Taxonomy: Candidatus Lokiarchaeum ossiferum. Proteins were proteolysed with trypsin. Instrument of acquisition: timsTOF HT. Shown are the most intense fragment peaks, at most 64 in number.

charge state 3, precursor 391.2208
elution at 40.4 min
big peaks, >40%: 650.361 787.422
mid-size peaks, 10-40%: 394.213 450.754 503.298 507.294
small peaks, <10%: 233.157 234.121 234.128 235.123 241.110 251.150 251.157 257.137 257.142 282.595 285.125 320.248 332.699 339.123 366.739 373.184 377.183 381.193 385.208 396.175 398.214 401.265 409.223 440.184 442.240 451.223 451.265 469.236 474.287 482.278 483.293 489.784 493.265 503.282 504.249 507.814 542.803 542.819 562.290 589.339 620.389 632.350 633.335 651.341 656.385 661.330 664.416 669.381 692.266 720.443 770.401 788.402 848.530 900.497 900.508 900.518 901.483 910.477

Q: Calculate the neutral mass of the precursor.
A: Evaluating 3 × (m/z − 1.00728) gives 1170.641 Da.

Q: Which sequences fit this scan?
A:
* SAILHFIQSR, 99%

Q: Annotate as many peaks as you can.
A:
251.150,int(LH)
373.184,y3-NH3
385.208,y6-H2O 2+
394.213,y6 2+
442.240,y7-NH3 2+
450.754,y7 2+
503.298,y4
507.294,y8 2+
542.819,y9 2+
632.350,y5-H2O
633.335,y5-NH3
650.361,y5
669.381,b6
770.401,y6-NH3
787.422,y6
900.508,y7

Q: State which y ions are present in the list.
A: y4, y5, y6, y7, y8 and y9.